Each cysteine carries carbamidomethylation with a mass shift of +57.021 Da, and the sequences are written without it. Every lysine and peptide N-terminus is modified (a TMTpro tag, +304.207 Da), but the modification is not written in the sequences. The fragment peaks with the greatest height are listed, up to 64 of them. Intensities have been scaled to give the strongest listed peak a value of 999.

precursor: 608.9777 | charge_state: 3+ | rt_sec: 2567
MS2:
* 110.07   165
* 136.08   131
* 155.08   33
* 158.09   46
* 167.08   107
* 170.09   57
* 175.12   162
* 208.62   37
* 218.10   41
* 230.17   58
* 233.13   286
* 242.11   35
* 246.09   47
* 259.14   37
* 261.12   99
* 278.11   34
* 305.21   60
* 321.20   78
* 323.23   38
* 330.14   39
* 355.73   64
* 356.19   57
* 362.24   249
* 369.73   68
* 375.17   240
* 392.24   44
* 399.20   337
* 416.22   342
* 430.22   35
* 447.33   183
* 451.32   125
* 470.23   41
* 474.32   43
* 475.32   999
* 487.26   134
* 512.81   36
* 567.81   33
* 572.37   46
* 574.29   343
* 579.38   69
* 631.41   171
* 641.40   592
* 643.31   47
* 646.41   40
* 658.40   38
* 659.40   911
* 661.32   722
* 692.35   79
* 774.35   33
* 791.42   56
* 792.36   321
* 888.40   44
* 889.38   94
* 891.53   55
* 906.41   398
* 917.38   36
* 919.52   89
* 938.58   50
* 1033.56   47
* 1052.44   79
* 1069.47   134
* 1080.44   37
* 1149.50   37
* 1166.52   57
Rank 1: GLPSPYNMSSAPGSR, near certain, 99%
Molecular formula: C72[13C]7H126N20[15N]2O25S
Calculated monoisotopic mass: 1823.9161 Da
Mass error: -2.6 ppm
Intensity explained: 84%
Cleavages seen: 12 of 14
Protein match: Desmoplakin (DSP, P15924)
Peak assignments: immonium Y (136.08), internal PG (155.08), y1-NH3 (158.09), y1 (175.12), y4^2+ (208.62), internal NM-CO (218.10), internal PY-CO (233.13), internal PGS (242.11), internal NM (246.09), internal PY (261.12), internal YN (278.11), intact tag (305.21), b1 (362.24), internal PYN (375.17), y4-NH3 (399.20), y4 (416.22), a2 (447.33), y5-NH3 (470.23), b2 (475.32), y5 (487.26), b3 (572.37), y6 (574.29), a4 (631.41), b4-H2O (641.40), y7-H2O (643.31), b4 (659.40), y7 (661.32), y8-H2O (774.35), y8 (792.36), y9-H2O (888.40), y9-NH3 (889.38), a6 (891.53), y9 (906.41), b6 (919.52), b7 (1033.56), y10-NH3 (1052.44), y10 (1069.47), y11-NH3 (1149.50), y11 (1166.52)

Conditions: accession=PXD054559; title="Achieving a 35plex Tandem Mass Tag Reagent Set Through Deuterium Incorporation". Taxonomy: Homo sapiens. The sample: material: cells. The enzyme used for digestion was trypsin. Peptide fragmentation: HCD.